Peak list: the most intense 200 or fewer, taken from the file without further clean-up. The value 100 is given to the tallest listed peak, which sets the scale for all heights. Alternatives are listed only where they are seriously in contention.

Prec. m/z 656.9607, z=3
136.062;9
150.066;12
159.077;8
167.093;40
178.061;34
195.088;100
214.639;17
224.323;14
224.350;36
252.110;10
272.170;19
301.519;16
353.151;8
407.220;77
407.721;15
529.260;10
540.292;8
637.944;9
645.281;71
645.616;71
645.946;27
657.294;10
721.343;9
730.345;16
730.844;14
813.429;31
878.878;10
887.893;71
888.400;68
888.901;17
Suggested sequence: GHGEETTAEEDGAQERPR, probability 0.90
Molecular formula: C77H121N27O34; Measured neutral mass: 1967.860 Da
Annotation: a2 at 167.093, b2 at 195.088, y3++ at 214.639, b3 at 252.110, y2 at 272.170, y7++ at 407.220, y7++ M+1 at 407.721, y9++ at 529.260, y4-NH3 at 540.292, y13-H2O++ at 721.343, y13++ at 730.345, y13++ M+1 at 730.844, y7 at 813.429, y16-H2O++ at 878.878, y16++ at 887.893, y16++ M+1 at 888.400, y16++ M+2 at 888.901

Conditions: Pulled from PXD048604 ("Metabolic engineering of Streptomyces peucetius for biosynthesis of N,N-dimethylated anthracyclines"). Sample from Streptomyces peucetius subsp. caesius. Proteolysis: trypsin. Recorded with HCD fragmentation (instrument: Q Exactive HF).